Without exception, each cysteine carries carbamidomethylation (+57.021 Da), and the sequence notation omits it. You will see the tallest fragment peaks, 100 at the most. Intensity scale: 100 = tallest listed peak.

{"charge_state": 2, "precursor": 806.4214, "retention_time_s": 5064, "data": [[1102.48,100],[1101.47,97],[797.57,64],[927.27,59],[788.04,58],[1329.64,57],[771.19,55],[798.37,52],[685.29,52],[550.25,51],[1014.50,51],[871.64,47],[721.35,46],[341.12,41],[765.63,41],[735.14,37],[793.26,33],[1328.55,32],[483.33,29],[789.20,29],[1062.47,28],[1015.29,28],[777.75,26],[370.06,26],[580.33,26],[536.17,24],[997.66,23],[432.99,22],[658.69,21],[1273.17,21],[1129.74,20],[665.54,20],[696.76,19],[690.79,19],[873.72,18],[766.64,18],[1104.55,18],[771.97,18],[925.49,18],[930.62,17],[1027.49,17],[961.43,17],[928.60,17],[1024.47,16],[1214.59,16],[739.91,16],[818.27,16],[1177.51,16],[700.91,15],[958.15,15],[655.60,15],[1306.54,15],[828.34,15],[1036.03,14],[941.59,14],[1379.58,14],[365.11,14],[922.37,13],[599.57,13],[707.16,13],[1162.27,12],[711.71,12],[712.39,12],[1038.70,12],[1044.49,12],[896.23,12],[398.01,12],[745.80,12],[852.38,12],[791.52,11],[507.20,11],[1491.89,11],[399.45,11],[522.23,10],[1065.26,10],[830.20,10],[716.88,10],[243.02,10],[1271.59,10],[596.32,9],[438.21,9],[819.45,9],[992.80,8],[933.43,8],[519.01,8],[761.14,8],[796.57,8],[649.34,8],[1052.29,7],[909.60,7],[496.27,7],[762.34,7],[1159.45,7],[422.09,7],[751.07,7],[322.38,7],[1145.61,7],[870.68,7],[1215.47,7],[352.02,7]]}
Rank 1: LGIGGLSSEFTDIFR
Match probability: 99%
Other possibilities: none close
Molecular formula: C73H114N18O23 | Matched intensity: 31% | Cleavages seen: 10 of 14 | Measured neutral mass: 1610.828 Da
Peaks accounted for: 341.12 [b4], 483.33 [a6], 550.25 [y4], 580.33 [b7-18], 685.29 [b8], 721.35 [y13^2+], 797.57 [precursor-18^2+], 927.27 [y7], 933.43 [a10], 961.43 [b10], 1014.50 [y8], 1044.49 [b11-18], 1062.47 [b11], 1101.47 [y9], 1159.45 [b12-18], 1177.51 [b12], 1214.59 [y10], 1215.47 [y10 isotope], 1271.59 [y11], 1328.55 [y12]

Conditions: Enzyme used for proteolysis: trypsin. Fragmentation: CID. Fragment masses are of low resolution, good to about 0.5 m/z.